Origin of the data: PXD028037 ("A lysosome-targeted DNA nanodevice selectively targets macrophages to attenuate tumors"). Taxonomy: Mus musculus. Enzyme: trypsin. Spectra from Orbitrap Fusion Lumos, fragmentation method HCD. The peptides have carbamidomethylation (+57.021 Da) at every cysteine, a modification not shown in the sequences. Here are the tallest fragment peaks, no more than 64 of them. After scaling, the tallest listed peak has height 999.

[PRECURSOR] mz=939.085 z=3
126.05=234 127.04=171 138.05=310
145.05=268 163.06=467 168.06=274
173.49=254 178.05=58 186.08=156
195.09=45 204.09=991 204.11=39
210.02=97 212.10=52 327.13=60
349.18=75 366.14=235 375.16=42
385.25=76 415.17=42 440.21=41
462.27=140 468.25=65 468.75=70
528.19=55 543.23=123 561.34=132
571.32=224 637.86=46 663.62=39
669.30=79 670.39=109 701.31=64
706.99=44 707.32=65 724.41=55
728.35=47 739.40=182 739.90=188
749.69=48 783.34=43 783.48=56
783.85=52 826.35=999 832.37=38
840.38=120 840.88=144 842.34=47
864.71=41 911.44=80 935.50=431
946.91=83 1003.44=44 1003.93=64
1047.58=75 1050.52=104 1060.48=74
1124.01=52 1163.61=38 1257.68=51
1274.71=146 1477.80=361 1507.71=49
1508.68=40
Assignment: LN[Glycan:HexNAc2Hex7]YTLVGEPLR
How sure: probable
Could also be: none
Calculated monoisotopic mass: 2814.2316 Da
Cleavages seen: 5 of 10
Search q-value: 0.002
Residues whose order the peaks leave open: L1-N2, Y3-T4, G7-E8, P9-R11
Peaks accounted for:
- 138.05: HexNAc fragment
- 168.06: HexNAc-2H2O
- 186.08: HexNAc-H2O
- 204.09: HexNAc
- 366.14: HexHexNAc
- 385.25: y3
- 528.19: Hex2HexNAc
- 571.32: y5
- 637.86: Y0^2
- 670.39: y6
- 739.40: Y1^2
- 739.90: Y1^2 iso1
- 783.48: y7
- 1047.58: y9
- 1274.71: Y0
- 1477.80: Y1